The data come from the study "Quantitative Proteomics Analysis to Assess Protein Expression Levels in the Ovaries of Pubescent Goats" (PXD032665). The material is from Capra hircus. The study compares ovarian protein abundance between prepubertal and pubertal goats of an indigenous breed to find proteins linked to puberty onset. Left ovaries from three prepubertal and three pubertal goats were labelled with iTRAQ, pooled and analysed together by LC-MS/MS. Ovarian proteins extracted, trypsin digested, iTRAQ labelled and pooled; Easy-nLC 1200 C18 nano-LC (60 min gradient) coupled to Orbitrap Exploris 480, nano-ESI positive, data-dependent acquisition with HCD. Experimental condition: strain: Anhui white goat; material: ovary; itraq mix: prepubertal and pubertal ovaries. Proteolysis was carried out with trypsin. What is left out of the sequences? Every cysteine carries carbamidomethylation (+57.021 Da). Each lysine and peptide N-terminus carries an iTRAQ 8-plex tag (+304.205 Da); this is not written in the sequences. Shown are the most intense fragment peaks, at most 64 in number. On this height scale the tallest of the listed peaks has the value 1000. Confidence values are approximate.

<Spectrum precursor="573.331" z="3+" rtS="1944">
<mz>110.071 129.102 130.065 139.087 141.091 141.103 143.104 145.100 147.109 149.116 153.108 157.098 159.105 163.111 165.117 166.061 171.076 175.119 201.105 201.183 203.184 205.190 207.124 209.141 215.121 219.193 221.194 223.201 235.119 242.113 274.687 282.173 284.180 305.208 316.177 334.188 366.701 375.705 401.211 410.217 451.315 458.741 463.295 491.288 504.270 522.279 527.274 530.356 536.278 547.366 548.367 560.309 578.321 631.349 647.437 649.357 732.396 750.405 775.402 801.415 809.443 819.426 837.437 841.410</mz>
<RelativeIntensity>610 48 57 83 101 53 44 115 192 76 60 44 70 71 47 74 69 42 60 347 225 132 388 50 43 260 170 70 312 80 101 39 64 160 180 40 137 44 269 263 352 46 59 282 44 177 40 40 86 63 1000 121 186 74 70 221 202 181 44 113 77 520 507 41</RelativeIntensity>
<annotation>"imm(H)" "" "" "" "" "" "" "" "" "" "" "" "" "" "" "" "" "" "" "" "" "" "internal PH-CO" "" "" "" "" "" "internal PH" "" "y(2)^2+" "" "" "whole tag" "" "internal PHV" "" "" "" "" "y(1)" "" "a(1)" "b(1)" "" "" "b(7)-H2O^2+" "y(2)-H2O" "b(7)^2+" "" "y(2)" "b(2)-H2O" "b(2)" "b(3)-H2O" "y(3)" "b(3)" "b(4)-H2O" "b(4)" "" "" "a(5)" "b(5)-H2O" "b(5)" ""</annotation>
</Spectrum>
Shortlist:
1) WSATSPHVPK, probability 99%
Modifications: only the fixed ones
Formula: C65[13C]14H124N20[15N]2O20
Theoretical neutral mass: 1716.9773 Da
Intensity explained: 57%
Backbone bonds with an ion: 8 of 9
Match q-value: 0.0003
From protein: Plasminogen (PLG, A0A452E7A0)